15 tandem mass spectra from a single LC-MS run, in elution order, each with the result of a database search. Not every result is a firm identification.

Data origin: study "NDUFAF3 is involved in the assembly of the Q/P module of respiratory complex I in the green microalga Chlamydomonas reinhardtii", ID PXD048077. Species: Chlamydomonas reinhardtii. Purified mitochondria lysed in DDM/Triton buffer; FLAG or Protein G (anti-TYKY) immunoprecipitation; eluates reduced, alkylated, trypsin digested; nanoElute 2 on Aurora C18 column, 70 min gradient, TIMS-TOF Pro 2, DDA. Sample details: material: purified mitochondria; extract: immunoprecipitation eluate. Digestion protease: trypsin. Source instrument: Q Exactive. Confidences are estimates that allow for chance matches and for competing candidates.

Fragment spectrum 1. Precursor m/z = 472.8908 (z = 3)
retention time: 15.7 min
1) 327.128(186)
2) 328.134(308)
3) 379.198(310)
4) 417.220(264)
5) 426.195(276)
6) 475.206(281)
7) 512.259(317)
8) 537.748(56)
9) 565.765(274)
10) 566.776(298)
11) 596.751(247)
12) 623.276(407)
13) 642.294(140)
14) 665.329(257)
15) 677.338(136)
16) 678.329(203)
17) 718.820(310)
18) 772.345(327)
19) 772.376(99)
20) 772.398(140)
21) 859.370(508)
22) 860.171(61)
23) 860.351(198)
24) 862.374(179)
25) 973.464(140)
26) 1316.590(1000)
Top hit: VADGTISMEEAHR via the M+1 peak (99%)
Modified residues: none | Source protein: Uncharacterized protein (CHLRE_13g580200v5, A8HTT6)
What each peak is:
512.259 y(4)
772.345 y(6)
859.370 y(7)
565.765 y(10)++
623.276 y(11)++
1316.590 y(12)
426.195 b(5)-H2O

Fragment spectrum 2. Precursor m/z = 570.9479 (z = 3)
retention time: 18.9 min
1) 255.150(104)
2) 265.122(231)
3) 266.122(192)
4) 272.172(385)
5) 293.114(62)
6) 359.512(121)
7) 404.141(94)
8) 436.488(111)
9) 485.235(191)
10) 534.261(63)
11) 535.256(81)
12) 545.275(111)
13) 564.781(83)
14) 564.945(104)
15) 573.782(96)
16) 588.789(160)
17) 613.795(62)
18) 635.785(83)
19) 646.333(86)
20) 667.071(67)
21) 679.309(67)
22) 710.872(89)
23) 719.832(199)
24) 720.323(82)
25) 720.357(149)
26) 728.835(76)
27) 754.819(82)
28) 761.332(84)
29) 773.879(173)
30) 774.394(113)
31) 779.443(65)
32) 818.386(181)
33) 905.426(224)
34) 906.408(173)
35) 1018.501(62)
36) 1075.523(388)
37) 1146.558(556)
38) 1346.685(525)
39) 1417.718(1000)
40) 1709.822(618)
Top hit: YEAGLSTGQYRPDPR via the M+1 peak (99%)
Modified residues: none | Source protein: ATPase (CHLRE_14g619350v5, A0A2K3CXV0)
What each peak is:
272.172 y(2)
545.275 y(9)++
588.789 y(10)++
1346.685 y(12)
1417.718 y(13)
773.879 y(14)++
293.114 b(2)
534.261 b(5)
613.795 b(11)++
719.832 b(13)++
255.150 y(2)-NH3
265.122 a(2)
564.945 precursor-NH3+++
1709.822 precursor

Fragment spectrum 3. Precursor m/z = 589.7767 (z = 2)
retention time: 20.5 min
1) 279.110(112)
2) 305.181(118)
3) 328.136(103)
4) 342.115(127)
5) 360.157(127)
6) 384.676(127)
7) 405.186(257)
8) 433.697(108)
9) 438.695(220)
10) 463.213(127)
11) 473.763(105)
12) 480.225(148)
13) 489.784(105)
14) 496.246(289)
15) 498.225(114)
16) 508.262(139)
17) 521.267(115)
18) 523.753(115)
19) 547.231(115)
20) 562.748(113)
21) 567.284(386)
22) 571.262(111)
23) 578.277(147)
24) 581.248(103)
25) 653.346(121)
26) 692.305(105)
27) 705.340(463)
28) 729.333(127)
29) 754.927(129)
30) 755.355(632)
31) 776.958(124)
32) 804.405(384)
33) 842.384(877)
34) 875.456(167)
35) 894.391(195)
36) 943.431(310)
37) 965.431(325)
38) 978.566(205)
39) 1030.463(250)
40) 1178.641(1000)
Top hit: FSTSGMAYTGR via the M+1 peak (99%)
Modified residues: none | Source protein: Uncharacterized protein (CHLRE_09g387134v5, A8J116)
What each peak is:
496.246 y(4)
567.284 y(5)
755.355 y(7)
842.384 y(8)
943.431 y(9)
1030.463 y(10)
463.213 y(9)-H2O++

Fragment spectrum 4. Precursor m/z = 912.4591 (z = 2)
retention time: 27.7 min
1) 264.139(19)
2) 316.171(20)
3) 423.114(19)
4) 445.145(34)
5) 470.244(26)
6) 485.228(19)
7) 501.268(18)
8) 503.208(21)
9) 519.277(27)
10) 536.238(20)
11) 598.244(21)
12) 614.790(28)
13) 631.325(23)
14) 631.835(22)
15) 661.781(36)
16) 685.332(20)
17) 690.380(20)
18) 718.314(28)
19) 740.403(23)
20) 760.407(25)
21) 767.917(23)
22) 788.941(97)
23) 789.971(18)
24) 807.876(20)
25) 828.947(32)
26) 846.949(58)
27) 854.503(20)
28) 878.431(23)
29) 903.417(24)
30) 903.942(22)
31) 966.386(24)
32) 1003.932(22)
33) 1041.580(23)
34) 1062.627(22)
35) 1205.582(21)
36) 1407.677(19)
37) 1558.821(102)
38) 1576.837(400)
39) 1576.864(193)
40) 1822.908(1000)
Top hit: MDPTTSETTKLVSIGDK via the M+1 peak (70%)
What each peak is:
519.277 y(5)
740.403 y(14)++
1576.837 y(15)
1205.582 b(11)
501.268 y(5)-H2O
1558.821 y(15)-H2O
1822.908 precursor

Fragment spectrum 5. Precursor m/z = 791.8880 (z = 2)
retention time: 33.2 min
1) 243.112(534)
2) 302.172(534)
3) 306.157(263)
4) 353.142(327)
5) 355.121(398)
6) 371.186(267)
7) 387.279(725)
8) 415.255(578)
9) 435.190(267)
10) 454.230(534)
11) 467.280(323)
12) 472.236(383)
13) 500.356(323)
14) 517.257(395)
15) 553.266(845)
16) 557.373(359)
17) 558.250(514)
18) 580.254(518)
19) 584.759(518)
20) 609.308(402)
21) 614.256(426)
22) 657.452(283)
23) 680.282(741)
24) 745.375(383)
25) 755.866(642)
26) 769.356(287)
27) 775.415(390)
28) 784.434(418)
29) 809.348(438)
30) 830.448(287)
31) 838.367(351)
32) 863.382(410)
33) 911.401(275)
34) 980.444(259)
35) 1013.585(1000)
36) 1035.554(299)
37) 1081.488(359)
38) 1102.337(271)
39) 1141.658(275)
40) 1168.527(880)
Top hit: TSLISTAANDTFDAR (90%)
Modified residues: none | Source protein: EF-hand domain-containing protein (CHLRE_08g375200v5, A0A2K3DHN4)
What each peak is:
609.308 y(5)
838.367 y(7)
980.444 y(9)
1081.488 y(10)
1168.527 y(11)
584.759 y(11)++
302.172 b(3)
415.255 b(4)
435.190 int(TFDA)

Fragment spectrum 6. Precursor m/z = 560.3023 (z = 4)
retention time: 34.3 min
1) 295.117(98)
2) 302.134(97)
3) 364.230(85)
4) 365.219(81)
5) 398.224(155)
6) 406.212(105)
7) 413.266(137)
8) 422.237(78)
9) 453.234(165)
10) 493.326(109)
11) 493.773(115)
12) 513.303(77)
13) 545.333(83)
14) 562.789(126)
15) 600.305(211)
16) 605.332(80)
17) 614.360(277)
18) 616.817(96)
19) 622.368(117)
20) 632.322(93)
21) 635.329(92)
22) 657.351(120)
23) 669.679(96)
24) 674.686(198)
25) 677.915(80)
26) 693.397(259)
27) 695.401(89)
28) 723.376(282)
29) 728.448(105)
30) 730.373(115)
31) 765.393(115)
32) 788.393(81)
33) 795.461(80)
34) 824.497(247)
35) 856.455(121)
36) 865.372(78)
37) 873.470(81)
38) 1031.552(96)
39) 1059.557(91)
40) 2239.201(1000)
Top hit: unknown

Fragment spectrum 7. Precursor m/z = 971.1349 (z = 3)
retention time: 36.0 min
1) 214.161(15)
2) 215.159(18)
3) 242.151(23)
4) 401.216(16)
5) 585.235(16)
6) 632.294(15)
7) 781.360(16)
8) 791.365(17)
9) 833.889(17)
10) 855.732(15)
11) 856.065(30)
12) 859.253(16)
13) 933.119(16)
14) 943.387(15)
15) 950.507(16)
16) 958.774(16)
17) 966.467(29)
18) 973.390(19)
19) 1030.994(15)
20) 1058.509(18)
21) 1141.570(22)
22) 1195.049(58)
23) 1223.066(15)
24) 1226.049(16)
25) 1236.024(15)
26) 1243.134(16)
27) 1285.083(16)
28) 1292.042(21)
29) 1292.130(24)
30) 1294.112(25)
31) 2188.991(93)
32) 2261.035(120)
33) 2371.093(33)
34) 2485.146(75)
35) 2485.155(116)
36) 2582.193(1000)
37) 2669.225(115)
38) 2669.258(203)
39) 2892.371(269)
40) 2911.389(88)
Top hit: QLSPPQAEEEEEEAVAVAEAGTERGGAR via the M+1 peak (40%)
What each peak is:
2188.991 y(21)
2485.146 y(24)
2582.193 y(25)
2669.225 y(26)
242.151 b(2)

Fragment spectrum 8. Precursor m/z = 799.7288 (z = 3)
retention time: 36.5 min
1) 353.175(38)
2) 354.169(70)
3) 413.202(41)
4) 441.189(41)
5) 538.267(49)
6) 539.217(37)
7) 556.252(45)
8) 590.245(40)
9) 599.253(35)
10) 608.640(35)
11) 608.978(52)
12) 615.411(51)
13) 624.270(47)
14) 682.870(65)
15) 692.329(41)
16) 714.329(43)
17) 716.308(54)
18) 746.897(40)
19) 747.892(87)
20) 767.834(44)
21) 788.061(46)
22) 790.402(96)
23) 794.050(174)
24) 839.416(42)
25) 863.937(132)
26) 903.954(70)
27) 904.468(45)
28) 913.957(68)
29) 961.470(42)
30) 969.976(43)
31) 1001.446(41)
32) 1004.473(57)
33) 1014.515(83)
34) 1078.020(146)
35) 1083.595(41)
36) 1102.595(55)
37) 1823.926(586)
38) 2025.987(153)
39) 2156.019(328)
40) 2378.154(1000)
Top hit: QLGTGDRPQLAPDHAFGQPSM(ox)R via the M+2 peak (20%); alternatively WATAQWAWRELASHRAWDR (15%)
The evidence is split between these peptides.
What each peak is under the best match:
1823.926 y(16)
969.976 y(17)++
903.954 y(16)-NH3++
961.470 y(17)-NH3++

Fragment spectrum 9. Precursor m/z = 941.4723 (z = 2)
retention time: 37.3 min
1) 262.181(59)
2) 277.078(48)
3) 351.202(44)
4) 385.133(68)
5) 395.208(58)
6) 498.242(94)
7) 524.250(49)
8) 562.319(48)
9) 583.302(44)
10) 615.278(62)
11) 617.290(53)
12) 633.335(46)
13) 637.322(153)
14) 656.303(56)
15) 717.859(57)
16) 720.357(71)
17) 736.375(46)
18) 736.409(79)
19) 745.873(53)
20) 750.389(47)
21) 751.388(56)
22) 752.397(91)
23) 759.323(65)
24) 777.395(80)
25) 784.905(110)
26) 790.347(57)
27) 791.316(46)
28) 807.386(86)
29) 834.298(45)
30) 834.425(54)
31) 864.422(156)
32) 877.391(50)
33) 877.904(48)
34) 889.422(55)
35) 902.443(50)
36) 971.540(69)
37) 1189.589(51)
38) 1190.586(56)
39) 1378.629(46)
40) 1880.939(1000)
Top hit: DVVKSYDGVEDIPAAFR via the M+1 peak (60%); alternatively PQRGPPGGGGGGGGGGFRGGSR (10%)
The evidence is split between these peptides.
What each peak is under the best match:
1189.589 y(11)
720.357 y(13)++
807.386 b(7)
864.422 b(8)
790.347 b(7)-NH3
1880.939 precursor
1190.586 y(11) iso1

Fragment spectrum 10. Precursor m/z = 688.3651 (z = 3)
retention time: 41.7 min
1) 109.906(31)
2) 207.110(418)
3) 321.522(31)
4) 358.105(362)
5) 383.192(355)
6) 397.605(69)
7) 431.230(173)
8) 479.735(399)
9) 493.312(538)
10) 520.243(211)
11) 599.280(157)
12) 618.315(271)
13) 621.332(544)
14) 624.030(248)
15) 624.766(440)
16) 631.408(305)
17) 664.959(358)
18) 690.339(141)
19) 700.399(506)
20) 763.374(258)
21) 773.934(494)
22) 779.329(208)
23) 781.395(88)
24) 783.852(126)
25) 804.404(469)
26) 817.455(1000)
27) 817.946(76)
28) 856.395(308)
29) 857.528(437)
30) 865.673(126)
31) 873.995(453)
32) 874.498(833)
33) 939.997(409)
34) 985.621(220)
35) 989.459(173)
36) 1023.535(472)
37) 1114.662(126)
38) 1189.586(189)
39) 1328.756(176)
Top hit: ADELSFADVEKNINALGKK via the M+1 peak (90%)
Modified residues: none | Source protein: dihydrolipoyllysine-residue succinyltransferase (CHLRE_07g343700v5, A8ITS8)
What each peak is:
857.528 y(8)
985.621 y(9)
493.312 y(9)++
1114.662 y(10)
1328.756 y(12)
700.399 y(13)++
773.934 y(14)++
817.455 y(15)++
873.995 y(16)++
874.498 y(16)++ iso1

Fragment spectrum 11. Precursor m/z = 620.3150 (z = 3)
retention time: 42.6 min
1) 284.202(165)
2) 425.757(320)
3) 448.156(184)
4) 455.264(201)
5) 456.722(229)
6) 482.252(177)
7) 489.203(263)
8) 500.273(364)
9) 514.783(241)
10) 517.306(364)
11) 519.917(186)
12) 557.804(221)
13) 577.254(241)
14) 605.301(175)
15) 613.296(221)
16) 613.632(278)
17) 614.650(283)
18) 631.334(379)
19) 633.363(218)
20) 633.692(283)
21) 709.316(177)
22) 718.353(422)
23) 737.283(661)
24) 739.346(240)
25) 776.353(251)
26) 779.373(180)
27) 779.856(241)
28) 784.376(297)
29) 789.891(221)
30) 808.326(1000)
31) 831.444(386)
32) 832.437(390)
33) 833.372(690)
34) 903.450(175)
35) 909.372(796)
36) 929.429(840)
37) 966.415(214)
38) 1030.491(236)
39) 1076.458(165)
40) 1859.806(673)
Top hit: LAVPLDLQVTAC(cam)DADTR via the M+1 peak (85%); alternatively LAVPLDLQ(deam)VTAC(cam)DADTR (5%)
Either deamidation, or the instrument picked a heavier isotope.
Modified residues: carbamidomethylation on C12 | Source protein: Large ribosomal subunit protein uL15/eL18 domain-containing protein (CHLRE_11g476800v5, A0A2K3D8F3)
What each peak is under the best match:
577.254 y(5)
737.283 y(6)
808.326 y(7)
909.372 y(8)
739.346 y(13)++
284.202 b(3)
779.373 y(14)-NH3++

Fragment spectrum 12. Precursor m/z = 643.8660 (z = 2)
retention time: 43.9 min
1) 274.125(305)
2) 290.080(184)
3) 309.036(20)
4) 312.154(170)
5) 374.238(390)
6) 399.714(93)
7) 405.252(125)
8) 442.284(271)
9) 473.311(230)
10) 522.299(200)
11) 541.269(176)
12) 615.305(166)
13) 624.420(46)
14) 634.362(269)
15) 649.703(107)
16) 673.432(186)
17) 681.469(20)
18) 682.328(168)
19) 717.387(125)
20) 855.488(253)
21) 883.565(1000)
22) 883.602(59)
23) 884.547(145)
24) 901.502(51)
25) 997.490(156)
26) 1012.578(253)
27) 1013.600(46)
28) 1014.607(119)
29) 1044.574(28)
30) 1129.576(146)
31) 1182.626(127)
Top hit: LC(cam)EPISIVLGGK via the M+1 peak (90%)
Modified residues: carbamidomethylation on C2 | Source protein: Uncharacterized protein (CHLRE_02g141166v5, A0A2K3E488)
What each peak is:
374.238 y(4)
473.311 y(5)
673.432 y(7)
883.565 y(9)
442.284 y(9)++
274.125 b(2)
682.328 b(6)-H2O
634.362 precursor-H2O++
290.080 int(C(cam)E)

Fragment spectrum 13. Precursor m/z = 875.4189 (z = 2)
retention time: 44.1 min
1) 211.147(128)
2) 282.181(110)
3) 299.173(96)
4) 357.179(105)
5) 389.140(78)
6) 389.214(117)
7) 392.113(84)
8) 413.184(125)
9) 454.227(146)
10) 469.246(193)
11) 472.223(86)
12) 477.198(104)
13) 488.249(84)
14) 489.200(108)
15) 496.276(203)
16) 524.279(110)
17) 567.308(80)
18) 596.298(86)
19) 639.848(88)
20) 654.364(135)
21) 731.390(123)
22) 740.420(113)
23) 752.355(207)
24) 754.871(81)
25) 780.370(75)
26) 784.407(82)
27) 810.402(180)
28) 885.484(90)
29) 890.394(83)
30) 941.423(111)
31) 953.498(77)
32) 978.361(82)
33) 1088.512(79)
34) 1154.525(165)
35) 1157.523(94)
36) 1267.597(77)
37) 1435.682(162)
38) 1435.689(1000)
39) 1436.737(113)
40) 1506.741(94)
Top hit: N(deam)GAAPAIDVGMSEFDVR (60%); alternatively NGAAPAIDVGMSEFDVR via the M+1 peak (25%)
Either deamidation, or the instrument picked a heavier isotope.
Source protein: Aldehyde dehydrogenase domain-containing protein (CHLRE_13g605650v5, A8JAX9)
What each peak is under the best match:
389.214 y(3)
752.355 y(6)
1154.525 y(10)
1267.597 y(11)
1435.689 y(13)
1506.741 y(14)
596.298 b(7)
810.402 b(9)
780.370 y(15)-H2O++
282.181 int(PAI)
496.276 int(PAIDV)

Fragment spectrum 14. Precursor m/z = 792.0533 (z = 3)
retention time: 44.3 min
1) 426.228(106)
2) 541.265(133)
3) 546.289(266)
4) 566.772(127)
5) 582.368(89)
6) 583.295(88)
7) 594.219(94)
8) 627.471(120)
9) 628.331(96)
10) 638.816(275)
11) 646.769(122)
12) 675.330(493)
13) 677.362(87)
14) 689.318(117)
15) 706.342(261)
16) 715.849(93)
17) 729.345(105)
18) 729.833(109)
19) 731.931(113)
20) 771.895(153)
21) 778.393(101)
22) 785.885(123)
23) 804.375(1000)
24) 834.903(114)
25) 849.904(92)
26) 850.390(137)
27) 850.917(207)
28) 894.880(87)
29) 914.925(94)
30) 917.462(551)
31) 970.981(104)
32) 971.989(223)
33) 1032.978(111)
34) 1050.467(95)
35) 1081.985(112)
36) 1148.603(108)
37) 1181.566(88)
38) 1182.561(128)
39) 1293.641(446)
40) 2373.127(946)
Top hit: LKDSFN(deam)EGTSITYLEELEER (85%)
Modified residues: deamidation on N6 | Source protein: 2-oxoglutarate dehydrogenase, mitochondrial (CHLRE_12g537200v5, A0A2K3D581)
What each peak is:
546.289 y(4)
675.330 y(5)
804.375 y(6)
917.462 y(7)
1181.566 y(9)
834.903 y(14)++
706.342 b(6)
729.345 b(13)++
785.885 b(14)++
914.925 b(16)++
689.318 b(6)-NH3
638.816 b(12)-H2O++
1182.561 y(9) iso1

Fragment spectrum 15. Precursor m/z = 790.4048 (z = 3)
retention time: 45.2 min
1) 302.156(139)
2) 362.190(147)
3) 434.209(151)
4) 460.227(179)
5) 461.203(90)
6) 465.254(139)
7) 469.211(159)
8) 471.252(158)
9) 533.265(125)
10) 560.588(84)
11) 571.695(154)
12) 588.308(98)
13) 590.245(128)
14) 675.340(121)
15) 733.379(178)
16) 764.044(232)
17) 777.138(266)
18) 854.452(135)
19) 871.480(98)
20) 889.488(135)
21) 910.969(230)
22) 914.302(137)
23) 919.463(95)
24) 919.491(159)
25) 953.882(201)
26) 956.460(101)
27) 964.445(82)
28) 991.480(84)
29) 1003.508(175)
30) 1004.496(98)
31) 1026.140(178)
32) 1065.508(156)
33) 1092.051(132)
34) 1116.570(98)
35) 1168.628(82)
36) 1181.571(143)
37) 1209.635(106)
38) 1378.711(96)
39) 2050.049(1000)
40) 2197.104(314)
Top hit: ATFNVEELSYVLN(deam)GGKEQLEK (70%); alternatively ATFNVEELSYVLNGGKEQ(deam)LEK (5%)
The fragments leave the site open.
What each peak is under the best match:
1003.508 y(9)
1116.570 y(10)
1378.711 y(12)
733.379 y(13)++
854.452 y(15)++
2050.049 y(18)
2197.104 y(19)
434.209 b(4)
533.265 b(5)
991.480 b(9)